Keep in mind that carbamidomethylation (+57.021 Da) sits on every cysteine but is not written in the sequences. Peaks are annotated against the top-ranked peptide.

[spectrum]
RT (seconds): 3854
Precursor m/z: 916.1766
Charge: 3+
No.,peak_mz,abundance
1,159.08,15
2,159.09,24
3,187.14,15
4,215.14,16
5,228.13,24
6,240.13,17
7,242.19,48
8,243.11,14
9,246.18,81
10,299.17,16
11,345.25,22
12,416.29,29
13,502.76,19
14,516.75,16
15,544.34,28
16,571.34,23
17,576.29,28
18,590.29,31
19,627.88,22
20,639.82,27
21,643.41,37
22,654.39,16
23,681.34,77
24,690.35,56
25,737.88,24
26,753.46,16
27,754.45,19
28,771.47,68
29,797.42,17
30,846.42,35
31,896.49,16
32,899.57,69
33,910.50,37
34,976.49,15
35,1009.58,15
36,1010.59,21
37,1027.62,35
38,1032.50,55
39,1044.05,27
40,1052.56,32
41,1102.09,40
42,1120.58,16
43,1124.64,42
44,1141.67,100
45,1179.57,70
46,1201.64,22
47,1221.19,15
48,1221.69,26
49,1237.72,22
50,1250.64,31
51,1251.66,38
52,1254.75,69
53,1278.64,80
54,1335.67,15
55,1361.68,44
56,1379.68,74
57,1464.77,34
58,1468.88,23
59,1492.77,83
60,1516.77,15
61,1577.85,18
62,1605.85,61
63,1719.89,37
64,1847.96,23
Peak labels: 246.18 y2 +VK; 345.25 y3 +V; 416.29 y4 +A; 544.34 y5 +Q; 643.41 y6 +V; 771.47 y7 +Q; 899.57 y8 +K; 1027.62 y9 +Q; 1141.67 y10 +N; 571.34 y10^2; 1254.75 y11 +L; 627.88 y11^2; 1468.88 y13 +TI; 1221.19 y21^2; 159.08 b2 +SA; 846.42 b8; 1032.50 b9 +W; 516.75 b9^2; 1179.57 b10 +F; 590.29 b10^2; 1278.64 b11 +V; 639.82 b11^2; 1379.68 b12 +T; 690.35 b12^2; 1492.77 b13 +I; 1605.85 b14 +L; 1719.89 b15 +N; 1847.96 b16 +Q; 1052.56 b18^2 +KQ; 1102.09 b19^2 +V; 1201.64 b21^2 +QA; 1010.59 y9-17; 1124.64 y10-17; 1237.72 y11-17; 1361.68 b12-18; 681.34 b12-18^2; 737.88 b13-18^2; 1044.05 b18-17^2; 1250.64 a11; 1464.77 a13; 1577.85 a14; 910.50 parent-17^3; 187.14 int(TI-28); 215.14 int(TI); 228.13 int(LN); 243.11 int(NQ); 299.17 int(VQA); 159.09 immonium W; 1221.69 y21^2+i
Peptide candidates:
#1 SAFGNVNRWFVTILNQKQVQAVVK 0.99
Modifications: none
Molecular formula: C126H200N36O33
Theoretical neutral mass: 2745.5079 Da
Bond coverage: 17 of 23
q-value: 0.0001
From protein: Elongation factor 1-gamma (eEF1gamma, Q9NJH0)
Location: 178-201
Observed mass: 2745.508 Da
Order taken from the database: S1-A2, G4-R8, V23-K24

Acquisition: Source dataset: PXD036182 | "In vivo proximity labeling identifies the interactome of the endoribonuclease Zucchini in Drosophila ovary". The sample was sourced from Drosophila melanogaster. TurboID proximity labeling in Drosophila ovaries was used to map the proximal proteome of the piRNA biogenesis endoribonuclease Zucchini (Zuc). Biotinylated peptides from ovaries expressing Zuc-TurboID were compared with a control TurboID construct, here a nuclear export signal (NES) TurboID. Sample details: material: ovary; genotype: transgenic Zucchini-TurboID; treatment: bait: Zucchini-TurboID; extract: streptavidin-enriched biotinylated peptides. Protease used: trypsin. For these measurements the instrument was Orbitrap Eclipse and fragmentation was done by HCD.